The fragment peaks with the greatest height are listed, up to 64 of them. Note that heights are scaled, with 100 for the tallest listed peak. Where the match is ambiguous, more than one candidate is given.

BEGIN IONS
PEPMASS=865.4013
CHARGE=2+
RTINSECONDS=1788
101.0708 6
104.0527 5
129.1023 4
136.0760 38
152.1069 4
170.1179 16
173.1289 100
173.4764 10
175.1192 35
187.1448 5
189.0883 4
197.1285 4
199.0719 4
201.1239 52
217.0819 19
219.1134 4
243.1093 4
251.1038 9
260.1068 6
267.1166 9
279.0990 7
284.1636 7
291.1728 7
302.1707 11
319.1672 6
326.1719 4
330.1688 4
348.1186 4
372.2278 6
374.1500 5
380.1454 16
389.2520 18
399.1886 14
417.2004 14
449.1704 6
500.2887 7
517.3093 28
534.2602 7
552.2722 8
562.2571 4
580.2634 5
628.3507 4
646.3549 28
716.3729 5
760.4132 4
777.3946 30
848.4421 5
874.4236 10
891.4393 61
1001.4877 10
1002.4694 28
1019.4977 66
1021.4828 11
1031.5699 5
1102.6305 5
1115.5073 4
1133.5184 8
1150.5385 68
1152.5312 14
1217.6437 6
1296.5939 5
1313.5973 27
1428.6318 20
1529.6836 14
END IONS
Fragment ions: immonium Q at 101.0708 | immonium M at 104.0527 | immonium Y at 136.0760 | a2 at 173.1289 | y1 at 175.1192 | int. TD-CO at 189.0883 | int. TD-H2O at 199.0719 | b2 at 201.1239 | int. TD at 217.0819 | int. QN at 243.1093 | int. DY-CO at 251.1038 | int. MQ at 260.1068 | int. DY at 279.0990 | b3-H2O at 284.1636 | b3 at 302.1707 | int. LTD at 330.1688 | y2-NH3 at 372.2278 | int. MQN at 374.1500 | int. TDY at 380.1454 | y2 at 389.2520 | b4-H2O at 399.1886 | b4 at 417.2004 | y3-NH3 at 500.2887 | y3 at 517.3093 | a5 at 552.2722 | b5-H2O at 562.2571 | b5 at 580.2634 | y4 at 646.3549 | y5 at 777.3946 | y6 at 891.4393 | y7-H2O at 1001.4877 | y7-NH3 at 1002.4694 | y7 at 1019.4977 | y8-NH3 at 1133.5184 | y8 at 1150.5385 | y9 at 1313.5973 | y10 at 1428.6318 | y11 at 1529.6836
Hits:
- SLTDYMQNMEQK[hydroxyisobutyryl]R [0.90]
Error: +4.0 ppm
Bond coverage: 11 of 12
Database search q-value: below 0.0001
Order taken from the database: S1-L2

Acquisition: The material is from Mus musculus. Proteins were proteolysed with trypsin. Recorded with HCD fragmentation (instrument: Q Exactive Plus).